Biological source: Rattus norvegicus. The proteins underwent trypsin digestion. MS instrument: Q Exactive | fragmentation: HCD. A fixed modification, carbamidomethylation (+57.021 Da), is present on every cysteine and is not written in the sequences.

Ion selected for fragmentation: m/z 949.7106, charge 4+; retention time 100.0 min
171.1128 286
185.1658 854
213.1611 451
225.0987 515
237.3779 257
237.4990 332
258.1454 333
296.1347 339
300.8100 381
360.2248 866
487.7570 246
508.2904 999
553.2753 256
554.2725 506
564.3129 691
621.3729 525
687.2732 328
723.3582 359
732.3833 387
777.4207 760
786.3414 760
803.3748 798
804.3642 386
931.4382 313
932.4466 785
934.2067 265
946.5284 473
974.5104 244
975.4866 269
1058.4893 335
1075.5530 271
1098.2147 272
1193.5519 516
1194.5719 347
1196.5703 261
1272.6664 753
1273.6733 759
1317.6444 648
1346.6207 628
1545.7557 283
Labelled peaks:
- a2, 185.17
- b2, 213.16
- y2-H2O, 258.15
- internal-SHA, 296.13
- b9^2, 487.76
- b5, 508.29
- b6, 621.37
- b14^2, 723.36
- y7, 732.38
- y23^3, 803.37
- b23^3, 804.36
- y9, 946.53
- b9, 974.51
- y12, 1272.67
- y12 iso1, 1273.67
- b12, 1317.64
Sequence: VISHAISEHVEDAGVHSGDATLM(+15.99)LPTQTISQGAIEK + a calcium ion in place of two protons (+37.947 Da) (site open), probability 40%
Neutral mass: 3794.813 Da